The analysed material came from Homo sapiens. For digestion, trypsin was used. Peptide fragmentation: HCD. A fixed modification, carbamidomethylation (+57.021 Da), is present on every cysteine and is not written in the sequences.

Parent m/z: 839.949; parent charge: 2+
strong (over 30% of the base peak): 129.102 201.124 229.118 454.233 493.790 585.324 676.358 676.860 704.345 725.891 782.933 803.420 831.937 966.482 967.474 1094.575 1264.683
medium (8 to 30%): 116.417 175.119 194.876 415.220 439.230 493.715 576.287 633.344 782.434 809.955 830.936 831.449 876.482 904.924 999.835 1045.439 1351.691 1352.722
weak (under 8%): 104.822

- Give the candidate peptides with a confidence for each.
  DIVSGLKYVQHTYR, 99%

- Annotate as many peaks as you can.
  a2 201.124, y7 966.482, y12^2+ 725.891, y8 1094.575, b2 229.118, b5-H2O 454.233, y5 704.345, y11^2+ 676.358, b6 585.324, y10 1264.683, y6 803.420, y1 175.119, y4 576.287, y3 439.230, y11 1351.691, precursor-NH3^2+ 831.449, y13^2+ 782.434, b8 876.482, precursor-H2O^2+ 830.936, b4 415.220

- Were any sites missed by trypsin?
  Yes, 1; the enzyme did not cut after K7.